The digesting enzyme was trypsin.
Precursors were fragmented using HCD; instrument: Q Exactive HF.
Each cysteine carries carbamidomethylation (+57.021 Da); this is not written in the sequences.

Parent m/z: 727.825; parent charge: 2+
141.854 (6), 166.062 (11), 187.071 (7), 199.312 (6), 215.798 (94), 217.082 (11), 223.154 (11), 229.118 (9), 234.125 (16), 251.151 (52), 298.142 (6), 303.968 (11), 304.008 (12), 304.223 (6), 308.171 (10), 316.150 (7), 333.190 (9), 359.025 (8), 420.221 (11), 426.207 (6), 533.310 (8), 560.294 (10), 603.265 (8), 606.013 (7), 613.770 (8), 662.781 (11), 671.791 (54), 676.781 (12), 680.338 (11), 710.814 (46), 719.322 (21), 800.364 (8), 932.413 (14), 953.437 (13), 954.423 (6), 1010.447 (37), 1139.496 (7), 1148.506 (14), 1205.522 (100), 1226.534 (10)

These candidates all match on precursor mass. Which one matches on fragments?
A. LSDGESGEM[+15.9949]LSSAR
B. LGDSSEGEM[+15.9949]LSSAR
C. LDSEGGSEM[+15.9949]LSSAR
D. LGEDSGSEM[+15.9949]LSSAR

LDSEGGSEM[+15.9949]LSSAR, candidate C. Ion matches (b and y): 7 for A, 4 for B, 11 for C and 5 for D.

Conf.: 99%
Ion assignments:
| m/z | ion |
|---|---|
| 229.118 | b2 |
| 298.142 | b3-H2O |
| 316.150 | b3 |
| 333.190 | y3 |
| 420.221 | y4 |
| 533.310 | y5 |
| 613.770 | y12^2 |
| 662.781 | y13-NH3^2 |
| 680.338 | y6 |
| 719.322 | p-NH3^2 |
| 953.437 | y9 |
| 1010.447 | y10 |
| 1139.496 | y11 |
| 1226.534 | y12 |